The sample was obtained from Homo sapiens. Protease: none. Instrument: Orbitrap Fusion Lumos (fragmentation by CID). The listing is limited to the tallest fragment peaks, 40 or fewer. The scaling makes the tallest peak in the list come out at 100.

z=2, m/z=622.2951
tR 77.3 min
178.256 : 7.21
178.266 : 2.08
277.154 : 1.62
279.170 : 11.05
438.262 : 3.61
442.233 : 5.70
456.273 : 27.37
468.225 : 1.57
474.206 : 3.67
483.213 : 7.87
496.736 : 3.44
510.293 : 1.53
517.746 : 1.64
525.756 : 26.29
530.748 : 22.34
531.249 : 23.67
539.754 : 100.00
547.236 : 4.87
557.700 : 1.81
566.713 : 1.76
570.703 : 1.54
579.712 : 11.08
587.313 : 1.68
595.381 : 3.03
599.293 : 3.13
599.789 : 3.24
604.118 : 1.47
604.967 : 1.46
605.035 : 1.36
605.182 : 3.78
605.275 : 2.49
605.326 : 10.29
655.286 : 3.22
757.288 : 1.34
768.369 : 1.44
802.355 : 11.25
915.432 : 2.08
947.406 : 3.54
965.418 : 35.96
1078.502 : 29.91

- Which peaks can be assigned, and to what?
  [(279.170, "y2 +LF"), (442.233, "y3 +Y"), (655.286, "b5"), (802.355, "b6 +F"), (965.418, "b7 +Y"), (483.213, "b7++"), (1078.502, "b8 +L"), (539.754, "b8++"), (947.406, "b7-H2O"), (530.748, "b8-H2O++"), (277.154, "int YL"), (531.249, "b8-H2O++ 13C")]

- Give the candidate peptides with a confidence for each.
  SM(ox)TRYFYLF (very high)

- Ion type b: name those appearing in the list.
  b5, b6, b7 and b8.

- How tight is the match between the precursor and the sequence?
  Theoretical m/z 622.2944; mass error +1.1 ppm.